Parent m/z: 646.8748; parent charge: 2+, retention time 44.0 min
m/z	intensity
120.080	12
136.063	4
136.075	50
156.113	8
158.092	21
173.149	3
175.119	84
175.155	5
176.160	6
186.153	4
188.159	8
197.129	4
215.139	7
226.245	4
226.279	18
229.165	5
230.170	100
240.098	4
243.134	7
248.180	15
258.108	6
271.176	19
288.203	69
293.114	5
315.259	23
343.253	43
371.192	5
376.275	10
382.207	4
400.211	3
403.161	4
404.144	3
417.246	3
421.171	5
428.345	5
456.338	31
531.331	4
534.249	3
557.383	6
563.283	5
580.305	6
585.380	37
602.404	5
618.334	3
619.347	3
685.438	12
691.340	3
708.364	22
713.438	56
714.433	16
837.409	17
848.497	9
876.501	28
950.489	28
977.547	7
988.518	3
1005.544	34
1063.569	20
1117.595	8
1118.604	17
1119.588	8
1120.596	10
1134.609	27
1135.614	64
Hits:
1. (+229.16)-LIEQYELR (confident, 99%)
Modified residues: a TMT 6/10/11-plex tag on the N-terminus
Chemical formula: C56[13C]4H98N13[15N]O17
Calculated monoisotopic mass: 1291.7339 Da
Intensity explained: 70%
Bonds covered: 7 of 7
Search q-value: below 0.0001
Protein match: Alpha-taxilin (TXLNA, P40222)
Measured neutral mass: 1291.735 Da
Residues whose order the peaks leave open: none
Ions assigned: 230.170 -> cleaved tag; 175.119 -> y1; 288.203 -> y2; 713.438 -> b4; 136.075 -> imm. Y; 343.253 -> b1; 585.380 -> b3; 1005.544 -> b6; 456.338 -> b2; 876.501 -> b5; 950.489 -> y7; 315.259 -> a1; 708.364 -> y5; 158.092 -> y1-NH3; 271.176 -> y2-NH3; 837.409 -> y6; 243.134 -> internal-IE; 977.547 -> a6; 215.139 -> internal-IE-CO; 258.108 -> internal-EQ; 580.305 -> y4; 557.383 -> a3; 293.114 -> internal-YE; 371.192 -> internal-IEQ; 421.171 -> internal-EQY; 563.283 -> y4-NH3; 428.345 -> a2; 240.098 -> internal-EQ-H2O; 403.161 -> internal-EQY-H2O; 691.340 -> y5-NH3; 417.246 -> y3; 988.518 -> b6-NH3

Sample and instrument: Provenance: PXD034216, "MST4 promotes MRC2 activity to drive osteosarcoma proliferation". Source organism: Homo sapiens. The study examines how the kinase MST4 drives osteosarcoma cell proliferation. SaOS-2 osteosarcoma cells overexpressing MST4 were compared with empty-vector control cells (three dish replicates each) by TMT-labelled quantitative proteomics, with follow-up PRM validation and siRNA knockdown of candidate proteins. Conditions of this sample: strain: SaOS-2; material: osteosarcoma cells; tmt mix: MST4 overexpression and empty vector control, three replicates each. The protease used was trypsin. These are HCD spectra acquired on Orbitrap Fusion.